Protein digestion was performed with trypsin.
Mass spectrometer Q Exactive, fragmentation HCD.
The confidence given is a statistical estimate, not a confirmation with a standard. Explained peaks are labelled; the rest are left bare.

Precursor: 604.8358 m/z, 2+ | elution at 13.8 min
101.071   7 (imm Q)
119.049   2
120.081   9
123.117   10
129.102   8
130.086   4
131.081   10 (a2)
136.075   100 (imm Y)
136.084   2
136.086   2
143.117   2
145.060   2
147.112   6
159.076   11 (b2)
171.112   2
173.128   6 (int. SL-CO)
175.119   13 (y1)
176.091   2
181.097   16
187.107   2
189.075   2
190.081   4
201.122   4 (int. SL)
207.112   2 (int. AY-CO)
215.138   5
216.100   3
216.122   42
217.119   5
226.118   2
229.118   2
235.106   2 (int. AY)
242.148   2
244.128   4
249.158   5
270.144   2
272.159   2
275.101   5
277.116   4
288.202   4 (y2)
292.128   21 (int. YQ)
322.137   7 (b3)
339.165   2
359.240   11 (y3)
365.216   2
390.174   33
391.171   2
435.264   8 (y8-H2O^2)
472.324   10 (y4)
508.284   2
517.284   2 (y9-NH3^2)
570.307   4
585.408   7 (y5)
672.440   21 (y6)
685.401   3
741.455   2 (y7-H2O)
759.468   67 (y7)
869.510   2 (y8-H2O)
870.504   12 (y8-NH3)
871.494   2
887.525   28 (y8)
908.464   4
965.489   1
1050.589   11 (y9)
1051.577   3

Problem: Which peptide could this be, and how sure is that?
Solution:
1. SAYQSSLLALR (prob. 99%)

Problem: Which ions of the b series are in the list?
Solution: b2 and b3.

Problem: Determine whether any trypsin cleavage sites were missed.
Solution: Missed cleavages: none.

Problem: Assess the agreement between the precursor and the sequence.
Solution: Calculation gives m/z 604.8353, hence an error of +0.8 ppm.